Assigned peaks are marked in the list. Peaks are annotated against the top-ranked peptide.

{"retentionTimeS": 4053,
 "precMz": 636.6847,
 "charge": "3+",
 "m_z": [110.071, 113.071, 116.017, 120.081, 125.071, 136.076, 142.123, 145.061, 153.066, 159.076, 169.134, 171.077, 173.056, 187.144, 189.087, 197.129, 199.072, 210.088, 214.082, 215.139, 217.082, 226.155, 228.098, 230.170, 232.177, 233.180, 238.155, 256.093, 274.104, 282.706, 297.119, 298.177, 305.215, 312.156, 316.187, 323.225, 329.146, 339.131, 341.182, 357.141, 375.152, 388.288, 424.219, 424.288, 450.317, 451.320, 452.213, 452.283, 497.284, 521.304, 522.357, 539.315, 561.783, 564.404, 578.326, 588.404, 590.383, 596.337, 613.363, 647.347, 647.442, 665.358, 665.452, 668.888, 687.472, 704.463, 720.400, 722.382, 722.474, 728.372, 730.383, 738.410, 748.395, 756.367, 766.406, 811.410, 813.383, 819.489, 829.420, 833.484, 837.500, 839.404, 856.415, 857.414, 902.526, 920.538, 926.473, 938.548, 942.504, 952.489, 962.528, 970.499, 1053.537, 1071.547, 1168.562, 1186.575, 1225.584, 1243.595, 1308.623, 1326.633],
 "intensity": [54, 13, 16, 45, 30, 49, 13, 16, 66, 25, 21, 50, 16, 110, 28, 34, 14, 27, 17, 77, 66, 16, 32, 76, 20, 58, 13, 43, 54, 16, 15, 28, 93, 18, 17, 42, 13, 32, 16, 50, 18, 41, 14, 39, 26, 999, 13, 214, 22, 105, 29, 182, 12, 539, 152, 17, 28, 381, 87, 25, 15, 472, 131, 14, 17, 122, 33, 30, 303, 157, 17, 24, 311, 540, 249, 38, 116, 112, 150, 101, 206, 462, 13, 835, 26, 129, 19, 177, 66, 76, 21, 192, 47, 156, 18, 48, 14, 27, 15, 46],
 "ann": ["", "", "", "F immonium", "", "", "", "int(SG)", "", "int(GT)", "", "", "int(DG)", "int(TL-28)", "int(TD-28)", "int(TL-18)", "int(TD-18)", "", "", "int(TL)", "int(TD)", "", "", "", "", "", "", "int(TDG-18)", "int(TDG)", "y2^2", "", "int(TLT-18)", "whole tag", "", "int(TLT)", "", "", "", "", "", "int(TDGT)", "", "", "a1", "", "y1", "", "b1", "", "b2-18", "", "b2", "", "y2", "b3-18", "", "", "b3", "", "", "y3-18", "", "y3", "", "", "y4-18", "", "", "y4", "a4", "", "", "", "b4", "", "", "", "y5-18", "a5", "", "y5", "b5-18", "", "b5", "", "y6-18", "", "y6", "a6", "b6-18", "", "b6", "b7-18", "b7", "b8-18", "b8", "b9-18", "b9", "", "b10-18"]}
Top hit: [TMTpro]-FSGC[Carbamidomethyl]TLTDGTLK[TMTpro]
Probability: 99%
PTMs: a TMTpro tag on the N-terminus, carbamidomethylation on C4 and a TMTpro tag on K12; Theoretical neutral mass: 1907.0319 Da; Mass error: +0.2 ppm; Protein's organism: Rattus norvegicus; Measured neutral mass: 1907.032 Da; Residues whose order the peaks leave open: none

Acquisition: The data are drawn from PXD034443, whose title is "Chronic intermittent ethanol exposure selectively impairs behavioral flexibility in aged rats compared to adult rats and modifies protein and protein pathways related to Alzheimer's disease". Sample source (organism): Rattus norvegicus. The sample: material: hippocampus; time: aged (70 weeks old at start); tmt mix: ethanol gavage and water gavage rats; fraction: 9. Peptides were generated by digestion with trypsin. Spectra from Q Exactive HF.